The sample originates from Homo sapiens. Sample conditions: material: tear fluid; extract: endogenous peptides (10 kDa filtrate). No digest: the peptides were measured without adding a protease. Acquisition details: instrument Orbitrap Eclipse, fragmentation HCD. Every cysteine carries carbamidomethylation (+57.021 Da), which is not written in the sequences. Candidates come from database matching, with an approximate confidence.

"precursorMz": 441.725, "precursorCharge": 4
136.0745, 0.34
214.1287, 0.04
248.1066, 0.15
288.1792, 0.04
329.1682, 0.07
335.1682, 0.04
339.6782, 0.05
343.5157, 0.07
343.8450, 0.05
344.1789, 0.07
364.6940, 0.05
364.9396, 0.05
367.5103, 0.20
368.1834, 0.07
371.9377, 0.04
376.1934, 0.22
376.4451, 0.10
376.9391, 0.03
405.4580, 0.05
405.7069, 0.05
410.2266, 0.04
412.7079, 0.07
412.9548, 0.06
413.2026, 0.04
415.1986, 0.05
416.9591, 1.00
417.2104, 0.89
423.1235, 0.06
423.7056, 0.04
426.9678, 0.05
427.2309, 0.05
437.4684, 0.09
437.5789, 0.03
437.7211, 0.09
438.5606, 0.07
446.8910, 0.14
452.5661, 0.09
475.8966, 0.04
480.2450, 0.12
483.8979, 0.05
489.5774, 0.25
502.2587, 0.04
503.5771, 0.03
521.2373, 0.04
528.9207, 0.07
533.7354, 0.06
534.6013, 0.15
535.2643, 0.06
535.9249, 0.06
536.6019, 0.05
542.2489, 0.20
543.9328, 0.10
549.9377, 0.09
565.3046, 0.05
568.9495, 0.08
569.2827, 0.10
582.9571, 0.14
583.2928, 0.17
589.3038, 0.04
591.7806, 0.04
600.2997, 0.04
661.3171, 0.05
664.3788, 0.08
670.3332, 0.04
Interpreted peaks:
mz,ion
136.0745,immonium Y
214.1287,b3++
329.1682,b7+++
335.1682,y10++++
367.5103,b8+++
410.2266,b3-NH3
415.1986,b6++
437.4684,precursor-NH3++++
437.7211,precursor-NH3++++ isotope
452.5661,b10+++
536.6019,y12+++
542.2489,b8-NH3++
565.3046,y4
569.2827,b4-H2O
589.3038,y9++
591.7806,b9-NH3++
600.2997,b9++
664.3788,y5
Proposed peptide: RNRCQNRDVRQYV
Chance of being right: 99%
Also possible: none
Modified residues: only the fixed ones
Formula: C70H118N30O22S
Share of listed intensity explained: 24%
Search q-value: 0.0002
Protein match: Lysozyme C (LYZ, P61626)
Protein's organism: Homo sapiens
Measured neutral mass: 1762.871 Da
Residues the ladder does not order: N2-R3, Q5-N6, Q11-V13